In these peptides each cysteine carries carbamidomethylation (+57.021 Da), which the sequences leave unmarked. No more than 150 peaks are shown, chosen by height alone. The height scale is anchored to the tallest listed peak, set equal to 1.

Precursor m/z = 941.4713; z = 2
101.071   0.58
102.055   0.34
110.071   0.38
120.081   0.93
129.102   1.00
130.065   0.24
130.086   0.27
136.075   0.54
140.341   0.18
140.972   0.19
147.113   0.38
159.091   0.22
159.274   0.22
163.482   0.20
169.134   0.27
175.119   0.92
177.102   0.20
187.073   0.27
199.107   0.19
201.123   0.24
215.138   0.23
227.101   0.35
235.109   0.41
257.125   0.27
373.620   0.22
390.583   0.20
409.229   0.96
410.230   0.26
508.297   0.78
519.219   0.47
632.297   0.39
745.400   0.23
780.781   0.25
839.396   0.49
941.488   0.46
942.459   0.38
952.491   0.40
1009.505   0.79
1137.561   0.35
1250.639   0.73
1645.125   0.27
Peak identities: 409.229 is y3, 120.081 is imm F, 175.119 is y1, 1009.505 is y9, 508.297 is y4, 1250.639 is y11, 101.071 is imm Q, 839.396 is y7, 519.219 is b4, 235.109 is a2, 952.491 is y8, 632.297 is b5, 110.071 is imm H, 1137.561 is y10, 102.055 is imm E, 257.125 is int QQ, 410.230 is y3+i, 201.123 is int IS
Ranking:
#1 DFQQLLQGISEDVPHR, highly likely, 90%
Mods: none | Theoretical neutral mass: 1880.9381 Da | Matched intensity: 58% | Protein match: Integrator complex subunit 6 (INTS6, Q9UL03) | Location: 500-515 | Measured neutral mass: 1880.928 Da

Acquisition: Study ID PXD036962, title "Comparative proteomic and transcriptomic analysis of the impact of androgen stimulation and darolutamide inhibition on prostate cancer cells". The sample was sourced from Homo sapiens. Sample conditions: strain: VCaP; material: prostate cancer cell line. Proteins were subjected to digestion with trypsin. Instrument used: Q Exactive Plus. Fragmentation used: HCD.